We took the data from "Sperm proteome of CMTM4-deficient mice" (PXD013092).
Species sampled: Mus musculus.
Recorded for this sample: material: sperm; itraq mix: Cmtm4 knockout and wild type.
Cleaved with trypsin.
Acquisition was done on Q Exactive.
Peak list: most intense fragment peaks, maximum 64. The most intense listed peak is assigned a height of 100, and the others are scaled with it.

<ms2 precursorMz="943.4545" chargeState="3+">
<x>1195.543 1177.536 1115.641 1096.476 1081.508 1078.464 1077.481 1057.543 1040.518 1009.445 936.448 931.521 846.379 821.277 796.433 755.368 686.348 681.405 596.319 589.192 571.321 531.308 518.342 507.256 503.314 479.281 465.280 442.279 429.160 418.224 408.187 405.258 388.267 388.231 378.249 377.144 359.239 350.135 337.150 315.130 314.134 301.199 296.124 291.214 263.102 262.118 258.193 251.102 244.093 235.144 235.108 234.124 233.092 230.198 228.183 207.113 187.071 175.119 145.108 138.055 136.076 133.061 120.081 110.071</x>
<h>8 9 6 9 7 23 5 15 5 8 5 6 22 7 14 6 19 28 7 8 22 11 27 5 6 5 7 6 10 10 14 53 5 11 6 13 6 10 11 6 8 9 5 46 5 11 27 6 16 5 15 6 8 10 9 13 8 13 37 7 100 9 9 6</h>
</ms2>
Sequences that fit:
#1 [+144.1021]-IPSEN[+0.9840]C[+57.0215]YSVYADQVNFDYLNK[+144.1021] (90%)
Formula: C121[13C]6H186N28[15N]2O41S; Monoisotopic mass: 2827.3254 Da; Explained intensity: 77%; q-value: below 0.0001; Organism: Mus musculus; Measured neutral mass: 2827.342 Da
Peak assignments: {"Imm-F": 120.081, "Imm-Y": 136.076, "cleaved tag": 145.108, "internal-AD": 187.071, "internal-YA-CO": 207.113, "a1": 230.198, "internal-YS-H2O": 233.092, "internal-NF-CO": 234.124, "internal-YA": 235.108, "internal-DQ": 244.093, "internal-YS": 251.102, "b1": 258.193, "internal-NF": 262.118, "internal-FD": 263.102, "y1": 291.214, "internal-PSE-H2O": 296.124, "internal-PSE": 314.134, "internal-ADQ": 315.130, "internal-YAD": 350.135, "internal-NFD": 377.144, "y2-NH3": 388.231, "y2": 405.258, "internal-PSEN[+0.9840]": 429.160, "b3": 442.279, "y3": 518.342, "b4": 571.321, "internal-PSEN[+0.9840]C[+57.0215]": 589.192, "y4": 681.405, "b5": 686.348, "y5": 796.433, "b6": 846.379, "b7": 1009.445, "y7-NH3": 1040.518, "y7": 1057.543, "b8-H2O": 1078.464, "b8": 1096.476, "b9-H2O": 1177.536, "b9": 1195.543}